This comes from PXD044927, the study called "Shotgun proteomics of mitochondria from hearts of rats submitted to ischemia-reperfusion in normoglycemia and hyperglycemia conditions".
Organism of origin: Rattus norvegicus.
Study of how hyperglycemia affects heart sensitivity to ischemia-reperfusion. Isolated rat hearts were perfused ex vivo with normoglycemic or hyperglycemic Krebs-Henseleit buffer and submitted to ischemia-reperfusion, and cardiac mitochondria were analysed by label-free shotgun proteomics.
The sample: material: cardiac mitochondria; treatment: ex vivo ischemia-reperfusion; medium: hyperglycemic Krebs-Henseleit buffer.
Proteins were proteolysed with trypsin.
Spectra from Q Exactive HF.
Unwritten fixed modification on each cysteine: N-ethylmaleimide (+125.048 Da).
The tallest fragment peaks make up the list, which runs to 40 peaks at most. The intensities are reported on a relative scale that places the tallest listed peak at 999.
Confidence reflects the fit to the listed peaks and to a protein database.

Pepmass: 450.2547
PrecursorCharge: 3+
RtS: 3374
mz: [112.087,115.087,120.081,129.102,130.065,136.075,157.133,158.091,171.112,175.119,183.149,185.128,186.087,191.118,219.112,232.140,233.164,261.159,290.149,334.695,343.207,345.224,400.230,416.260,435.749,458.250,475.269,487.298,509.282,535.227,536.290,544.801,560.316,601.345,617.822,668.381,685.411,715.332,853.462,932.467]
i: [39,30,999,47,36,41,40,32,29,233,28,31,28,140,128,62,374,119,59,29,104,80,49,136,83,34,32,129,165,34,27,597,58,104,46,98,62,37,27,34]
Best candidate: FLAFANPLSGRR (confident)
Mods: none; Monoisotopic mass: 1347.7412 Da; Explained intensity: 81%; Cleavages seen: 8 of 11; Precursor neutral mass: 1347.742 Da; Stretches of unproven order: P7-L8, S9-R11
Peak annotations:
* 112.087 = imm(R-NH3)
* 120.081 = imm(F)
* 157.133 = internal-LA-CO
* 158.091 = y1-NH3
* 175.119 = y1
* 185.128 = internal-LA
* 186.087 = internal-AN
* 191.118 = internal-AF-CO
* 219.112 = internal-AF
* 233.164 = a2
* 261.159 = b2
* 290.149 = internal-AFA
* 334.695 = y6-NH3^2
* 343.207 = y6^2
* 400.230 = y7^2
* 435.749 = y8^2
* 458.250 = y4-NH3
* 475.269 = y4
* 509.282 = y9^2
* 536.290 = y10-NH3^2
* 544.801 = y10^2
* 601.345 = y11^2
* 668.381 = y6-NH3
* 685.411 = y6
* 853.462 = y8-NH3
Looks chimeric with: NDLRDTFAALGR, charge 3, m/z 450.24; its peaks: y2 232.140, y3 345.224, y4 416.260, y5 487.298, b6 715.332